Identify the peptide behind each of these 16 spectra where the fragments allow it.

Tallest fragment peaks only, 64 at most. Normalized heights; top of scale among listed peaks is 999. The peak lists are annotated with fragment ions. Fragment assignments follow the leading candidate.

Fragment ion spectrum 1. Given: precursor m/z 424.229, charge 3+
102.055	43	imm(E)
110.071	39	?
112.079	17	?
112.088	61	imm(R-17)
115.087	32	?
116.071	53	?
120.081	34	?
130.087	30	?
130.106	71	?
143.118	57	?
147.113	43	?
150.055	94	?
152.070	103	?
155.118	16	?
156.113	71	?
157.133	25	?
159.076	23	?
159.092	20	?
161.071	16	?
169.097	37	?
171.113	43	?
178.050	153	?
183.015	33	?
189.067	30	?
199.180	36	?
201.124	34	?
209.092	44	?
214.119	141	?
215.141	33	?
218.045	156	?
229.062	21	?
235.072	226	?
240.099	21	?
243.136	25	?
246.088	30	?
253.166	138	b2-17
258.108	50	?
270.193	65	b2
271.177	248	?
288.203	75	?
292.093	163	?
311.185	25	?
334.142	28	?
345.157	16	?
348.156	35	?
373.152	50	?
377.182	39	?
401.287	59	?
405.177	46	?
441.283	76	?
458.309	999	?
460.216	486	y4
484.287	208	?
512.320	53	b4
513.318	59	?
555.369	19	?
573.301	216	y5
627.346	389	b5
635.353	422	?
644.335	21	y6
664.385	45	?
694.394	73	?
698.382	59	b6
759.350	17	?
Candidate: LRIEDALN[-17.0265]STR [moderate]
Measured neutral mass: 1269.665 Da

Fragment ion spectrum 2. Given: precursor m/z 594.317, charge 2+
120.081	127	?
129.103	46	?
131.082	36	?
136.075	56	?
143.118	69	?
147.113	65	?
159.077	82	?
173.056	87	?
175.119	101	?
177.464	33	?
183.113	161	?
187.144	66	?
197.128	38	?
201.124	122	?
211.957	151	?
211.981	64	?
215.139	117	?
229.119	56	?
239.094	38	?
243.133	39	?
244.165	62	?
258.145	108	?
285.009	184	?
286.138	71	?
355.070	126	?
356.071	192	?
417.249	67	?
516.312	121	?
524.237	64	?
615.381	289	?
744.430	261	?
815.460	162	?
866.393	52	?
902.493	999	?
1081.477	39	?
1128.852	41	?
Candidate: not identified
Measured neutral mass: 1186.619 Da

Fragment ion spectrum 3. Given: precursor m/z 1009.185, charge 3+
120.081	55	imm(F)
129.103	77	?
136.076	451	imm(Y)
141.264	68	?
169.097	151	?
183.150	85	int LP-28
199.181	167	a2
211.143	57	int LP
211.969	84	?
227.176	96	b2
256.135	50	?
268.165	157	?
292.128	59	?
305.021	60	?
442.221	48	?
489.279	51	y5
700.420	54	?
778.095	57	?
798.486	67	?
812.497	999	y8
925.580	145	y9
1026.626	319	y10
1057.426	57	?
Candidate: IIAETPEDFYVYSGDDALTLPILSVGGR[+14.0157] [very weak]
Measured neutral mass: 3024.533 Da

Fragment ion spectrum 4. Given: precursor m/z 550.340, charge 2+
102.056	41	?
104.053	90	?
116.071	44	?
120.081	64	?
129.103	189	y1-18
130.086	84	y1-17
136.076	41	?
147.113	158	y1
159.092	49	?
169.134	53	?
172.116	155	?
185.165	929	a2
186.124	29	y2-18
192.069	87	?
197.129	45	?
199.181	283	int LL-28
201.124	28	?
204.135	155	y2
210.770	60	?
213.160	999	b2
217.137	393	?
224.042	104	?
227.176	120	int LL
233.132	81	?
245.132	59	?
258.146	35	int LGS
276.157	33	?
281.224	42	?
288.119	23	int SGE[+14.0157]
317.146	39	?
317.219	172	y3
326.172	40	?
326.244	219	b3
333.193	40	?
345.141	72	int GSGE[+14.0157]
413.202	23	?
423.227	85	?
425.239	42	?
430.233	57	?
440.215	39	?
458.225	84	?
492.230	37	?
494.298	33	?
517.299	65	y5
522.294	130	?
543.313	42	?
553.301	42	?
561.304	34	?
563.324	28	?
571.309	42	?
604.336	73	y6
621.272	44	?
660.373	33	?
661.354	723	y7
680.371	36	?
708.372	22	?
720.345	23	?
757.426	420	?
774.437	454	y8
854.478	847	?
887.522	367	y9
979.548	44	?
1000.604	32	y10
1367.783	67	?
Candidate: VLLLGSGE[+14.0157]LGK [strong]
PTMs: methylation on E8
Share of listed intensity explained: 57%
Protein match: Formate-dependent phosphoribosylglycinamide formyltransferase (purT, P39771)
Measured neutral mass: 1098.665 Da
Residues whose order the peaks leave open: G7-E8

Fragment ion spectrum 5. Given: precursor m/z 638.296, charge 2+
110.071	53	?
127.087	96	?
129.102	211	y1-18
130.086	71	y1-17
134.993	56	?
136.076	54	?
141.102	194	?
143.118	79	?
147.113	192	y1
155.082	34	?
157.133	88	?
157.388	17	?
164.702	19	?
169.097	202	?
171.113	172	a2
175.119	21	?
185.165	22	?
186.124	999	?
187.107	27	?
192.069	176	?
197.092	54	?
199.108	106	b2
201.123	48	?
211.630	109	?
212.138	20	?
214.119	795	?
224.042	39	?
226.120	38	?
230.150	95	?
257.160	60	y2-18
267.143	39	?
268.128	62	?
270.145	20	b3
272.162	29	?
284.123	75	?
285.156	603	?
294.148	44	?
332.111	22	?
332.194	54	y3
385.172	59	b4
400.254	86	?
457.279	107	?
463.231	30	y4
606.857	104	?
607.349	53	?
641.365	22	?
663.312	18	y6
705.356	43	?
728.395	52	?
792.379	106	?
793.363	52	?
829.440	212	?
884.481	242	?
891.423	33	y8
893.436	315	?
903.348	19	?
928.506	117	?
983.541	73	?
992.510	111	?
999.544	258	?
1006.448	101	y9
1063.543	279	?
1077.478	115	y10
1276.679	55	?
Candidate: TPADVEEAMGQK [strong]
PTMs: none
Share of listed intensity explained: 16%
Protein match: Elongation factor Ts (tsf, P80700)
Measured neutral mass: 1274.577 Da
Residues whose order the peaks leave open: T1-P2, V5-E6, E7-A8, G10-Q11

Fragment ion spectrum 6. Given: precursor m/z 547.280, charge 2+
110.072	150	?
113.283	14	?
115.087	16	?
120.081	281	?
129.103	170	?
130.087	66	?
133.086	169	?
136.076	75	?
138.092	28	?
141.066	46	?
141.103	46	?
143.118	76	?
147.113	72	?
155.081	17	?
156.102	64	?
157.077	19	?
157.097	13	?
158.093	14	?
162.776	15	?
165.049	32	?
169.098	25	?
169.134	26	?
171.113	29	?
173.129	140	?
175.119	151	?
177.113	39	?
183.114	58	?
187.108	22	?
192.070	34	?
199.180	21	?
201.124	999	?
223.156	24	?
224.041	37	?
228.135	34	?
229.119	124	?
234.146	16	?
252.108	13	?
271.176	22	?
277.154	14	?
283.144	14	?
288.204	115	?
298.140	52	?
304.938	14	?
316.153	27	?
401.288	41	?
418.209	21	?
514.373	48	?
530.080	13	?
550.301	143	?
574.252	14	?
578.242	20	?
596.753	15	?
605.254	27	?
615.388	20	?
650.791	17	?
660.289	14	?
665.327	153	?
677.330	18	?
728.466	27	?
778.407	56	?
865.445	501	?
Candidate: unassigned
Measured neutral mass: 1092.545 Da

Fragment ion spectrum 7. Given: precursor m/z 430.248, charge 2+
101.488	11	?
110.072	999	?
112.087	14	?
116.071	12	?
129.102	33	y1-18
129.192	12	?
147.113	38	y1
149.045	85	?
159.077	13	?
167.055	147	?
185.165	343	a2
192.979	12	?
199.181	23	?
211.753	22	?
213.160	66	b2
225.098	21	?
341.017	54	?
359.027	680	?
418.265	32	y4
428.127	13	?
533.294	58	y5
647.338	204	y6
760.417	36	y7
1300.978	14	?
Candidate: VLNN[+0.9840]GTLK [very strong]
PTMs: deamidation on N4
Share of listed intensity explained: 28%
Protein match: Pyruvate kinase (pyk, P80885)
Measured neutral mass: 858.481 Da
Residues whose order the peaks leave open: G5-L7

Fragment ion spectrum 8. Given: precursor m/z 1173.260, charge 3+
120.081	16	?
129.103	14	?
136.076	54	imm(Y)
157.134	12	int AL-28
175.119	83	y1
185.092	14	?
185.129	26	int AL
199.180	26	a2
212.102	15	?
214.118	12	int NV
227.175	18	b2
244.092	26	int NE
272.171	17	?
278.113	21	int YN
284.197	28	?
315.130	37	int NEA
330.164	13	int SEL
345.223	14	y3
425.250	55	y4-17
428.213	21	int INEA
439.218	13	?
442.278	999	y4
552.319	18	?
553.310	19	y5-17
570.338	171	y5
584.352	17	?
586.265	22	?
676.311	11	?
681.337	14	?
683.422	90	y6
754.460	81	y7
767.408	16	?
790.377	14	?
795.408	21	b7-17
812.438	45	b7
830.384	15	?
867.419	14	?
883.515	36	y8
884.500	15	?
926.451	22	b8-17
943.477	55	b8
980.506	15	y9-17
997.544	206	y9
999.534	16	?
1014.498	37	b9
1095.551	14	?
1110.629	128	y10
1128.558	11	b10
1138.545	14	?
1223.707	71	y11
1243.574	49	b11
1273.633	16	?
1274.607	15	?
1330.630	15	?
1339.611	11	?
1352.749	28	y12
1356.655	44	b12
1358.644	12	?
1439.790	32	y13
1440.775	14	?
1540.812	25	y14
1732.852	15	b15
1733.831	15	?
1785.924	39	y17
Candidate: LLSC[+71.0371]VN[-17.0265]KMANDIYNVGSTTSELINEALQPGLR [very weak]
Measured neutral mass: 3516.758 Da

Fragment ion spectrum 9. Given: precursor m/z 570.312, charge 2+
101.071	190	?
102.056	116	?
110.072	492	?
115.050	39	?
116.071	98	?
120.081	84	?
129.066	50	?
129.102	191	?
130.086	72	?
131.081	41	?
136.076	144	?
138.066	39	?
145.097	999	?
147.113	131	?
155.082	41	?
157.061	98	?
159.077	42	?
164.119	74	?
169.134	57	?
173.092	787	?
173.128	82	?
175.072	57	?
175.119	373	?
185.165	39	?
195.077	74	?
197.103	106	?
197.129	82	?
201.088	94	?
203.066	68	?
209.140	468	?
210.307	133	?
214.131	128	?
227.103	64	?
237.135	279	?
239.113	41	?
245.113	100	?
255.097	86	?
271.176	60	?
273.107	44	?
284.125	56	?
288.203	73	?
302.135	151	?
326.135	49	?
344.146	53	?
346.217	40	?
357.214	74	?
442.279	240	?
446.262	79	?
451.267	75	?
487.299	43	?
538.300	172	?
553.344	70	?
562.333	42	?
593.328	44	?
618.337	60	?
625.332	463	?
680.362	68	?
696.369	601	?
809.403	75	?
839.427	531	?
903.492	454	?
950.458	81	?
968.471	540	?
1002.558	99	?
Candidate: no confident match
Measured neutral mass: 1138.609 Da

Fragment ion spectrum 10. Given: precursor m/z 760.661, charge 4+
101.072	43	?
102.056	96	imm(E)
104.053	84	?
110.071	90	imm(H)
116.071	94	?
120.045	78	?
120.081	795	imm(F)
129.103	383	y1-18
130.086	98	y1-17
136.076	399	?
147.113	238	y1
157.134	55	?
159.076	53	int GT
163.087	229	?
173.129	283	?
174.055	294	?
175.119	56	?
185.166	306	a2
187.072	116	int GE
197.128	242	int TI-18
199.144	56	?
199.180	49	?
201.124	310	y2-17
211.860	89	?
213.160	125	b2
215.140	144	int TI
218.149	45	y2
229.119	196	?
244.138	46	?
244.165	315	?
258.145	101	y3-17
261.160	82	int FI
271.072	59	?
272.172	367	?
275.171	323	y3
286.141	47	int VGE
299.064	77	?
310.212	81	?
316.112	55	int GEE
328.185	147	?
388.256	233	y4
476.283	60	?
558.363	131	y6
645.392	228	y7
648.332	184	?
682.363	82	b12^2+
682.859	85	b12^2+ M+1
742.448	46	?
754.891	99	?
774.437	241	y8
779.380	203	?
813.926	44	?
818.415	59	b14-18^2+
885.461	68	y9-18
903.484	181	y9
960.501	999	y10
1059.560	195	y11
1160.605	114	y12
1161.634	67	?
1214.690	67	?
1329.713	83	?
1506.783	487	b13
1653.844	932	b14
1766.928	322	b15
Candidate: VLKEENIEHGTIE[+14.0157]FIITVGEESGLIGAK [moderate]; or VLKEENIE[+14.0157]HGTIEFIITVGEESGLIGAK [very weak]; or VLKE[+14.0157]ENIEHGTIEFIITVGEESGLIGAK [very weak]; or VLKEE[+14.0157]NIEHGTIEFIITVGEESGLIGAK [very weak]
The doubt is over which residue is modified.
Protein match: Uncharacterized protein YqjE (yqjE, P54542)
Measured neutral mass: 3038.615 Da

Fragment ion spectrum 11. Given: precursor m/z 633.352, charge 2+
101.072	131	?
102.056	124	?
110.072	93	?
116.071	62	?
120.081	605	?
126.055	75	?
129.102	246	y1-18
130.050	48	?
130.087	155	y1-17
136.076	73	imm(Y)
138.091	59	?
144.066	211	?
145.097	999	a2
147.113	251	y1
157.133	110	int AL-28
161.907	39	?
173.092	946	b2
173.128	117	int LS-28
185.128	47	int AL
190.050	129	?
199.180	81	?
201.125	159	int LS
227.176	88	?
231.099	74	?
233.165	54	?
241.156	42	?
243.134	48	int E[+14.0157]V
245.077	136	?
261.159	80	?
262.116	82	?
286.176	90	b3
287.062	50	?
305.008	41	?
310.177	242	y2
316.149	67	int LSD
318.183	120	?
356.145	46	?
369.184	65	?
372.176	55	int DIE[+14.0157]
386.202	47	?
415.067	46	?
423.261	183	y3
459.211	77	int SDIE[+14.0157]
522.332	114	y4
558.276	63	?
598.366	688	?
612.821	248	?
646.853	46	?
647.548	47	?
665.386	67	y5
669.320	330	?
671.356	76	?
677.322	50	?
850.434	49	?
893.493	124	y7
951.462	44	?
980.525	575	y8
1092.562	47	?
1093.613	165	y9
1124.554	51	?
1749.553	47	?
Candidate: TALSDIE[+14.0157]VIYK [strong]
PTMs: methylation on E7
Share of listed intensity explained: 53%
Protein match: Valine--tRNA ligase (valS, Q05873)
Measured neutral mass: 1264.689 Da
Residues whose order the peaks leave open: T1-A2, D5-I6

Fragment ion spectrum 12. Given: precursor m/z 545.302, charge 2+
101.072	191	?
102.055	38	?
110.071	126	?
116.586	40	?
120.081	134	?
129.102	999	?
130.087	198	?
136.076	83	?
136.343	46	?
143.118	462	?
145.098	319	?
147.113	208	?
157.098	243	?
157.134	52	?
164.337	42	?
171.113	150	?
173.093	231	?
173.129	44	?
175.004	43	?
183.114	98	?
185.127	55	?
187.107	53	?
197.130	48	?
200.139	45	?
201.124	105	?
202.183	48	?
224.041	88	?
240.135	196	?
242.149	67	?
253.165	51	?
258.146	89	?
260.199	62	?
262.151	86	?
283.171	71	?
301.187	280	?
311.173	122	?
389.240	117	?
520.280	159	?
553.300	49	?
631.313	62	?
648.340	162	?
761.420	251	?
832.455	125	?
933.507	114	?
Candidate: no confident match
Measured neutral mass: 1088.589 Da

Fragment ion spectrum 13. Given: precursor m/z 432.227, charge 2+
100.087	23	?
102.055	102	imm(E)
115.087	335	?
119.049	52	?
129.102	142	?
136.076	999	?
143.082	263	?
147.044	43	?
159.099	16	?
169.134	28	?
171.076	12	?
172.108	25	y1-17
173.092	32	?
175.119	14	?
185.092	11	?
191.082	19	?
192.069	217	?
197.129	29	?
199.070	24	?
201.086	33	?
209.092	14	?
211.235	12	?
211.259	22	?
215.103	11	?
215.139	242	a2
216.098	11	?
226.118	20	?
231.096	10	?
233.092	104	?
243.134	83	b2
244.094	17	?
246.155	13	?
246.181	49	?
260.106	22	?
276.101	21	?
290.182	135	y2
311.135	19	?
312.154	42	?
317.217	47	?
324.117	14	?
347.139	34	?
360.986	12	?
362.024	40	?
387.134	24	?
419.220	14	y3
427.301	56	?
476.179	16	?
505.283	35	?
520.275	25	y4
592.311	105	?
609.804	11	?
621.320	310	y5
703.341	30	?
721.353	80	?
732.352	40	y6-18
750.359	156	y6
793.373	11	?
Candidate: IETTETR[+14.0157] [weak]; or IETTE[+14.0157]TR [very weak]
The doubt is over which residue is modified.
Protein match: Large ribosomal subunit protein bL17 (rplQ, P20277)
Measured neutral mass: 862.439 Da

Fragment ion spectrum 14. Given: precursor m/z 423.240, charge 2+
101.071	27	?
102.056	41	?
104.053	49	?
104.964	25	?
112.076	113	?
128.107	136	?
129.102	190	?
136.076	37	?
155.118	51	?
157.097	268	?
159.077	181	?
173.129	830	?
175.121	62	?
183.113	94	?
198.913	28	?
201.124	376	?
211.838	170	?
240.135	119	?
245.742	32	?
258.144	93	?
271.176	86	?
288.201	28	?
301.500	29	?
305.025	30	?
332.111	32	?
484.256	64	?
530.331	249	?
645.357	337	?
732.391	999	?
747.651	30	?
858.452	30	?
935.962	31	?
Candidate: unknown
Measured neutral mass: 844.465 Da

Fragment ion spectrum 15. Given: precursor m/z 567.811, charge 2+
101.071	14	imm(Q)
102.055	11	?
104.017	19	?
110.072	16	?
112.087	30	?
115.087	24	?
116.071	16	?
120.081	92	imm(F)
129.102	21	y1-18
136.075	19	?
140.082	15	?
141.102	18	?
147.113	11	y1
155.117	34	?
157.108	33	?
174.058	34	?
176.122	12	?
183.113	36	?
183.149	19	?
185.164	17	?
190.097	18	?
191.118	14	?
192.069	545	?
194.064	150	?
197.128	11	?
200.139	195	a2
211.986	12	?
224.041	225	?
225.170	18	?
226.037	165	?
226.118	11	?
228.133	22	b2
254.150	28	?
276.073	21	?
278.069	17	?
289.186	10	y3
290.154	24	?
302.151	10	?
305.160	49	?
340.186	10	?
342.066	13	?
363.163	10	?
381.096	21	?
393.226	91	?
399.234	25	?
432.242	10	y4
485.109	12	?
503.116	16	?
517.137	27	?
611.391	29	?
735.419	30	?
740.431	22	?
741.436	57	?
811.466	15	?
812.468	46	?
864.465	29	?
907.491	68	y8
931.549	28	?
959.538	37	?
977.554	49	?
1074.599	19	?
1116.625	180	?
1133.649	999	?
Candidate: NISFQLE[+14.0157]AAK [very weak]
Measured neutral mass: 1133.607 Da

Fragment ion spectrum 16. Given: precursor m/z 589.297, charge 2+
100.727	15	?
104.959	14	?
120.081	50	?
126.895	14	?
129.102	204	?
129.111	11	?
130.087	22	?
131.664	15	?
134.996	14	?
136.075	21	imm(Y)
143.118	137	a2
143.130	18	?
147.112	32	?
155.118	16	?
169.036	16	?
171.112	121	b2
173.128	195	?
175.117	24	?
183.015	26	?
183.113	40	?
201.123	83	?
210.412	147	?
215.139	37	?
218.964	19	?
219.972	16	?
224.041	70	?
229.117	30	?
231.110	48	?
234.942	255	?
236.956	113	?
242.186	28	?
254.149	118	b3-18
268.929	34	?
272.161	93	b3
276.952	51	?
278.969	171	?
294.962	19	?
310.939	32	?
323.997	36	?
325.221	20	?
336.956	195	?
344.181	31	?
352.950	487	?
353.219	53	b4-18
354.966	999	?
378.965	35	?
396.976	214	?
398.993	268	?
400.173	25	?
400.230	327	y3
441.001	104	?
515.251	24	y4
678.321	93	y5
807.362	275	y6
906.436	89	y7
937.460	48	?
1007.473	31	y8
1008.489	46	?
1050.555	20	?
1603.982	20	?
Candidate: VATVEYDPNR[+14.0157] [weak]; or VATVEYD[+14.0157]PNR [very weak]
The doubt is over which residue is modified.
Measured neutral mass: 1176.579 Da

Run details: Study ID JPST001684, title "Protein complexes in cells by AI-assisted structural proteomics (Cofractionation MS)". The sample comes from Bacillus subtilis subsp. subtilis str. 168. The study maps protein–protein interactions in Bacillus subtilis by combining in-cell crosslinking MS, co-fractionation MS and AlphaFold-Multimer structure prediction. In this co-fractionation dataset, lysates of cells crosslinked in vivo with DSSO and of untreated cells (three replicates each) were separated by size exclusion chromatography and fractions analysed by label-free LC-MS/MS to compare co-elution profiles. B. subtilis 168 cells crosslinked in cell with DSSO or untreated, lysed, native size-exclusion co-fractionation, trypsin digestion, C18 cleanup; label-free LC-MS/MS on Q Exactive HF with Ultimate 3000, 90 min gradient; MaxQuant peak lists. Proteins were proteolysed with trypsin.